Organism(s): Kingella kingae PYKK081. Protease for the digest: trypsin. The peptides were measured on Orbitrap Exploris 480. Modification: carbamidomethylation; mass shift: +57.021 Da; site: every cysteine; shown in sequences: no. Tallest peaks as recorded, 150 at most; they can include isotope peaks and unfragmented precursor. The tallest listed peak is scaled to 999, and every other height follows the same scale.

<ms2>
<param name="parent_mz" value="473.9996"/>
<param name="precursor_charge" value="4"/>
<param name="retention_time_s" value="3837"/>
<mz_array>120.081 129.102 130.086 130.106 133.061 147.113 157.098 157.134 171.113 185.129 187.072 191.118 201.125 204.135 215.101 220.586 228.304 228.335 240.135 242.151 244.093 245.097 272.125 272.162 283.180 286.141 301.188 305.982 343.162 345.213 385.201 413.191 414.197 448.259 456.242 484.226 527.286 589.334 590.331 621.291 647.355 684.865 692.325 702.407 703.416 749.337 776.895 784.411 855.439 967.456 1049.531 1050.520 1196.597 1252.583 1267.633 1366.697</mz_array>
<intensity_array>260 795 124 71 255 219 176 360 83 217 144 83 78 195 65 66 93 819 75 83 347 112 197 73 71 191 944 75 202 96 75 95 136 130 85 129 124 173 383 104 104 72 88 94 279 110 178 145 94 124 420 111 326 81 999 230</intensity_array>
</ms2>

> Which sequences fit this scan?
1. IAGVDAVAFGHAHAQFPGK (high, 99%)

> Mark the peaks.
{"120.081": "immonium F", "129.102": "y(1)-H2O+", "130.086": "y(1)-NH3+", "130.106": "y(1)-H2O+ isotope", "147.113": "y(1)+", "157.098": "int GV", "157.134": "a(2)+", "171.113": "int AV", "185.129": "b(2)+", "187.072": "int DA", "204.135": "y(2)+", "215.101": "int VD", "242.151": "b(3)+", "272.125": "int GVD", "286.141": "int VDA", "301.188": "y(3)+", "343.162": "int AGVD", "413.191": "int AFGH", "448.259": "y(4)+", "456.242": "b(5)+", "527.286": "b(6)+", "647.355": "y(6)+", "776.895": "y(15)++", "784.411": "y(7)+", "855.439": "y(8)+", "1049.531": "y(10)+", "1196.597": "y(11)+", "1267.633": "y(12)+", "1366.697": "y(13)+"}

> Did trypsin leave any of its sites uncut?
Count: 0.